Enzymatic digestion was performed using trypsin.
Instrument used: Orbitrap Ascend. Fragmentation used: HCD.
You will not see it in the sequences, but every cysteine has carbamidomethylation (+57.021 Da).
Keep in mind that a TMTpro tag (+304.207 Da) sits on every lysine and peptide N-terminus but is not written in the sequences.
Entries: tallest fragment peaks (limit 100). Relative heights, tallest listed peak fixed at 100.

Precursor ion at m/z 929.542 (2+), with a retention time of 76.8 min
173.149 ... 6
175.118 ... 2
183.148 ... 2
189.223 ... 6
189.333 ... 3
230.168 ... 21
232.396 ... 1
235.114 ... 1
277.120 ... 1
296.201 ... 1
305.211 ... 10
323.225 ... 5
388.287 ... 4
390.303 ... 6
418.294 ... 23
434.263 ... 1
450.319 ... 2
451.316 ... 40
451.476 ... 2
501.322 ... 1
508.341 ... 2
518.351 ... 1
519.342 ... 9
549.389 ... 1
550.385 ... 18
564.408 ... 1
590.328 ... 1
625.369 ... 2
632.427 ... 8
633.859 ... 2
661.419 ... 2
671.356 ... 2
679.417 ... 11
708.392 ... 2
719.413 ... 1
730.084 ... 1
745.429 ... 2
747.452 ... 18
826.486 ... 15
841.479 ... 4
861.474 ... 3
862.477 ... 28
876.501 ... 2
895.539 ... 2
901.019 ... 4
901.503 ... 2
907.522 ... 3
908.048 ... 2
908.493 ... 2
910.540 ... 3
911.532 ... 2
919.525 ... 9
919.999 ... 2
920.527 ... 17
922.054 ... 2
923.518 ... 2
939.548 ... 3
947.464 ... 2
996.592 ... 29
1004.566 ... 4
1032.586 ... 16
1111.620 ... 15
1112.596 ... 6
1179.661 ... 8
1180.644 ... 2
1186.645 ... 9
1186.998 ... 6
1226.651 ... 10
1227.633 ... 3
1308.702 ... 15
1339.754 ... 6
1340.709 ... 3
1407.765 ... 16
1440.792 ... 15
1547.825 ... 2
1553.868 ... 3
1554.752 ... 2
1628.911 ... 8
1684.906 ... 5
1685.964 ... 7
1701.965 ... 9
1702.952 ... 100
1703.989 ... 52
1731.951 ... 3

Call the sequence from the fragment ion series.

Charge 2+ and m/z 929.542 put the neutral mass of the precursor at 1857.069 Da.

y series, read from the C-terminus, beginning at water plus a proton (19.018):
y1 451.316: +432.298 = K(+304.21)
y2 550.385: +99.069 = V
y3 679.417: +129.032 = E
y4 826.486: +147.069 = F
y6 996.592: +170.106 = possibly A + V, or G + L/I
y7 1111.620: +115.028 = D
y8 1226.651: +115.031 = D
y9 1339.754: +113.103 = L/I
y10 1440.792: +101.038 = T
Taking the last y ion from MH+ leaves 417.28 = L/I with the terminal +304.21

b series read N-terminus first; origin at a proton (1.007):
b1 418.294: +417.287 = L/I with the terminal +304.21
b2 519.342: +101.048 = T
b3 632.427: +113.085 = L/I
b4 747.452: +115.025 = D
b5 862.477: +115.025 = D
b7 1032.586: +170.109 = possibly A + V, or G + L/I
b8 1179.661: +147.075 = F
b9 1308.702: +129.041 = E
b10 1407.765: +99.063 = V
From the final b ion to the whole peptide (MH+ minus water): 432.30 = K(+304.21)

What the steps support is LTLDD{170.109}FEVK; they leave the rest open. Read L as L or I.

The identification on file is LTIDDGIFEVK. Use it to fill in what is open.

170.109: GI, 170.106 by calculation
Peptide mass: 1857.074 Da (calculated).

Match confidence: 0.90
Peak annotations: 305.21 tag ion, 390.30 a1, 418.29 b1, 451.32 y1, 519.34 b2, 550.39 y2, 632.43 b3, 661.42 y3-H2O, 679.42 y3, 747.45 b4, 826.49 y4, 862.48 b5, 901.50 b6-H2O, 920.53 prec-H2O(2+), 996.59 y6, 1032.59 b7, 1111.62 y7, 1179.66 b8, 1226.65 y8, 1308.70 b9, 1339.75 y9, 1407.77 b10, 1440.79 y10